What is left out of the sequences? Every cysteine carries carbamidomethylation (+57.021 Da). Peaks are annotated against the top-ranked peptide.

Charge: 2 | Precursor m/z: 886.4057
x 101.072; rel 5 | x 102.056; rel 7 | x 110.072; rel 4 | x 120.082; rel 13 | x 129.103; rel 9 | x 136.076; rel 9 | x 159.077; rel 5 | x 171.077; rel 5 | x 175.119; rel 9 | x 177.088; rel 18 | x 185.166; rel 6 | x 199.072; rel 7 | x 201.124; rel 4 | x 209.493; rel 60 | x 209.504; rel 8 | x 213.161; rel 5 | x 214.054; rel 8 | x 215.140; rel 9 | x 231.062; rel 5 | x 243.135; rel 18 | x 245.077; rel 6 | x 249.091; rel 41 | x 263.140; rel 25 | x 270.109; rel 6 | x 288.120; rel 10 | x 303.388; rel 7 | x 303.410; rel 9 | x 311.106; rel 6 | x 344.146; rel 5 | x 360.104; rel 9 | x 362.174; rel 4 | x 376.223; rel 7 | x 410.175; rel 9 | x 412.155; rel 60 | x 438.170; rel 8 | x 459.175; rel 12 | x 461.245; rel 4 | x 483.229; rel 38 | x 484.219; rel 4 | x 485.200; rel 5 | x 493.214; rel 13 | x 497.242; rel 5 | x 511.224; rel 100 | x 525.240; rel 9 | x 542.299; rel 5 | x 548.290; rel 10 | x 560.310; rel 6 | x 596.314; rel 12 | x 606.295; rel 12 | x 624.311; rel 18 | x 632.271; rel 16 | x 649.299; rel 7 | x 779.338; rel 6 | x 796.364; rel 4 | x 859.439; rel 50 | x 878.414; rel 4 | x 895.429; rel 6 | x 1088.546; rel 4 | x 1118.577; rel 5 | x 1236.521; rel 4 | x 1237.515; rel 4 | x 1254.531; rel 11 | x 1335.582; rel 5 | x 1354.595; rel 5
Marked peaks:
101.072	a1
102.056	imm E
120.082	imm F
159.077	y2-H2O
177.088	y2
199.072	b2-NH3
288.120	y3-H2O
484.219	b5-H2O
485.200	b5-NH3
632.271	b6-NH3
649.299	b6
779.338	b7-NH3
796.364	b7
878.414	b8-NH3
895.429	b8
1236.521	b11-H2O
1237.515	b11-NH3
1254.531	b11
1335.582	b12-H2O
Likeliest peptide: QSTGQFFVDDEVLESA - 90%
PTMs: none
Elemental formula: C77H114N18O30
Order taken from the database: Q1-F6, D9-E11, V12-E14, S15-A16

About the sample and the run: Species sampled: Drosophila melanogaster. The protease here was trypsin. Peptides were fragmented with HCD.